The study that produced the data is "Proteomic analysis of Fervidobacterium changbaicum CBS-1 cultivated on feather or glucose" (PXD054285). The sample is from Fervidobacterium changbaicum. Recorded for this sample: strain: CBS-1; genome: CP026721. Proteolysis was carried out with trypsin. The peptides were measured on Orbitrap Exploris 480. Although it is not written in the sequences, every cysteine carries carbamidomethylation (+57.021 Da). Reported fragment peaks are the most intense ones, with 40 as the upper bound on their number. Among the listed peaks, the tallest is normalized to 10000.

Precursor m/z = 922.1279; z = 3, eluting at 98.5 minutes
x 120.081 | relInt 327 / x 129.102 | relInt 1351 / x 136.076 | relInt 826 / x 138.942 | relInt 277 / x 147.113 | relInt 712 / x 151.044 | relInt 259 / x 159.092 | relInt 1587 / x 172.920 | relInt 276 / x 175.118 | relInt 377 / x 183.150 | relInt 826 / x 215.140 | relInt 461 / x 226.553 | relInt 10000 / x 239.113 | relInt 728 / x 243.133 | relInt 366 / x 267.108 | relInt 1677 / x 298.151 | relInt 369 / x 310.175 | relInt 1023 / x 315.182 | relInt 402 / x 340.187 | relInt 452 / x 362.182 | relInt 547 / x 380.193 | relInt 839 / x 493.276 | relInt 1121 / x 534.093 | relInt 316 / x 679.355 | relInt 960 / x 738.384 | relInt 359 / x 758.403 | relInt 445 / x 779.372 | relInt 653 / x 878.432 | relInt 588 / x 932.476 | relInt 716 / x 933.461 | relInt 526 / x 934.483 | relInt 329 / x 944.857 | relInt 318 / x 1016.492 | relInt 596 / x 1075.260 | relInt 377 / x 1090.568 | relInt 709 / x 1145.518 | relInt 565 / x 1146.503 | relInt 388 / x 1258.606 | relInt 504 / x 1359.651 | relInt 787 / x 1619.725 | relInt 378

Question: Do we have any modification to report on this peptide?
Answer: No.

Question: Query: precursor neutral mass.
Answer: The value is 2763.362 Da, the product of (m/z − 1.00728) and 3.

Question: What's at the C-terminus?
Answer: K = lysine.

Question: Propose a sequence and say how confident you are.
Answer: HELLWKPIEQMTLEDYWEIYK
P(correct): 99%

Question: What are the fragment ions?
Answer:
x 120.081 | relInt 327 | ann ? / x 129.102 | relInt 1351 | ann y1-H2O / x 136.076 | relInt 826 | ann Imm-Y / x 138.942 | relInt 277 | ann ? / x 147.113 | relInt 712 | ann y1 / x 151.044 | relInt 259 | ann ? / x 159.092 | relInt 1587 | ann Imm-W / x 172.920 | relInt 276 | ann ? / x 175.118 | relInt 377 | ann ? / x 183.150 | relInt 826 | ann ? / x 215.140 | relInt 461 | ann internal TL / x 226.553 | relInt 10000 | ann ? / x 239.113 | relInt 728 | ann a2 / x 243.133 | relInt 366 | ann internal EL / x 267.108 | relInt 1677 | ann b2 / x 298.151 | relInt 369 | ann ? / x 310.175 | relInt 1023 | ann y2 / x 315.182 | relInt 402 | ann internal WK / x 340.187 | relInt 452 | ann b5++ / x 362.182 | relInt 547 | ann b3-H2O / x 380.193 | relInt 839 | ann b3 / x 493.276 | relInt 1121 | ann b4 / x 534.093 | relInt 316 | ann ? / x 679.355 | relInt 960 | ann b5 / x 738.384 | relInt 359 | ann y5 / x 758.403 | relInt 445 | ann ? / x 779.372 | relInt 653 | ann ? / x 878.432 | relInt 588 | ann ? / x 932.476 | relInt 716 | ann b15++ / x 933.461 | relInt 526 | ann ? / x 934.483 | relInt 329 | ann ? / x 944.857 | relInt 318 | ann ? / x 1016.492 | relInt 596 | ann y7 / x 1075.260 | relInt 377 | ann ? / x 1090.568 | relInt 709 | ann ? / x 1145.518 | relInt 565 | ann y8 / x 1146.503 | relInt 388 | ann ? / x 1258.606 | relInt 504 | ann y9 / x 1359.651 | relInt 787 | ann y10 / x 1619.725 | relInt 378 | ann ?

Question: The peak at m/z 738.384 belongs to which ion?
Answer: mz=738.384; ion=y5; description=the last 5 residues (WEIYK), charge 1+